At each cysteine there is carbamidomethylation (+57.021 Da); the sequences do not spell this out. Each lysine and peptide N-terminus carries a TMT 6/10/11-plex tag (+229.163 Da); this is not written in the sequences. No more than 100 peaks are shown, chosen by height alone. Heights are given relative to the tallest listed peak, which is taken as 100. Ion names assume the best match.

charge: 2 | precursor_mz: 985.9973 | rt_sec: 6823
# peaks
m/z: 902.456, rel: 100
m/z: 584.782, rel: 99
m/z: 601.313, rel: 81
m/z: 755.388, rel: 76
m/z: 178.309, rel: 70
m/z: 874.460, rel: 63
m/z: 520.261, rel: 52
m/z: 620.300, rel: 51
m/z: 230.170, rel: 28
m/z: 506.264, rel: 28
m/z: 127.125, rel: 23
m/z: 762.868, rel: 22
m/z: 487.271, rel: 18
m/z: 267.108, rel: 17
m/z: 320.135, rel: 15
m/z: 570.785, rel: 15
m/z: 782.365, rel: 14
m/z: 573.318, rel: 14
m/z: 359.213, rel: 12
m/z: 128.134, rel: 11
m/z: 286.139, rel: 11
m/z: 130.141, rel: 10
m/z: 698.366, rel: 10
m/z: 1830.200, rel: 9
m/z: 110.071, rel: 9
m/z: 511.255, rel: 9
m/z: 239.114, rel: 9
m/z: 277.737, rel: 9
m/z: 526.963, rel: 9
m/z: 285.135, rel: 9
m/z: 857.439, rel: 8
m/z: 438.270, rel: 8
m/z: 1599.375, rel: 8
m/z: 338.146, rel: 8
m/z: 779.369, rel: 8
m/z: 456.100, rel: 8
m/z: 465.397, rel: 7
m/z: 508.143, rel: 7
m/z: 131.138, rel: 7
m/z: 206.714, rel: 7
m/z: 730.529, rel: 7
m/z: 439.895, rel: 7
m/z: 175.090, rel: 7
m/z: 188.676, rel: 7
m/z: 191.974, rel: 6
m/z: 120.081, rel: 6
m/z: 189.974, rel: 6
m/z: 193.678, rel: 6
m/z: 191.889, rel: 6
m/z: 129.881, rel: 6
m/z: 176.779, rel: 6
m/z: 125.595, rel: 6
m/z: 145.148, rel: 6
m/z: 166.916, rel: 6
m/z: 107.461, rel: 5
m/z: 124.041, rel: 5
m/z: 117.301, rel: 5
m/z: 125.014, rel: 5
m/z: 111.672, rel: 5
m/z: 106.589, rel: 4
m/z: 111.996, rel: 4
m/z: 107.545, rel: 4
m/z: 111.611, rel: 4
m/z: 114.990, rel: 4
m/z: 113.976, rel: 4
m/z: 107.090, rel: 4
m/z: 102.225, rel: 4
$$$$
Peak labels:
| m/z | ion |
|---|---|
| 902.456 | b7 |
| 584.782 | b9++ |
| 601.313 | b4 |
| 755.388 | b6 |
| 874.460 | a7 |
| 520.261 | b8++ |
| 620.300 | b10++ |
| 230.170 | cleaved tag |
| 127.125 | tag reporter |
| 762.868 | b13++ |
| 487.271 | b3 |
| 267.108 | internal-HE |
| 320.135 | internal-HEA-H2O |
| 573.318 | a4 |
| 359.213 | b1 |
| 128.134 | tag reporter |
| 286.139 | internal-IGD |
| 130.141 | tag reporter |
| 698.366 | b5 |
| 110.071 | H immonium |
| 511.255 | b8-H2O++ |
| 239.114 | internal-HE-CO |
| 285.135 | internal-FH |
| 338.146 | internal-HEA |
| 131.138 | tag reporter |
| 120.081 | F immonium |
Top hit: EGANPGFHEAIGDIMAL (0.99)
Modified residues: only the fixed ones
Monoisotopic mass: 1969.9771 Da
Bond coverage: 10 of 16
Source protein: Angiotensin-converting enzyme (Ace, P09470)
Residues: 1013-1029
Specificity: one end was not made by the enzyme
Residues whose order the peaks leave open: G2-A3, I11-D13, I14-L17

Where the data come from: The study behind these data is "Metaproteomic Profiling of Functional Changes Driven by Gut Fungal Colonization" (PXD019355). Derived from Mus musculus. Sample details: material: jejunal tissue. The digestion used trypsin. Run on Orbitrap Fusion Lumos, fragmented with HCD.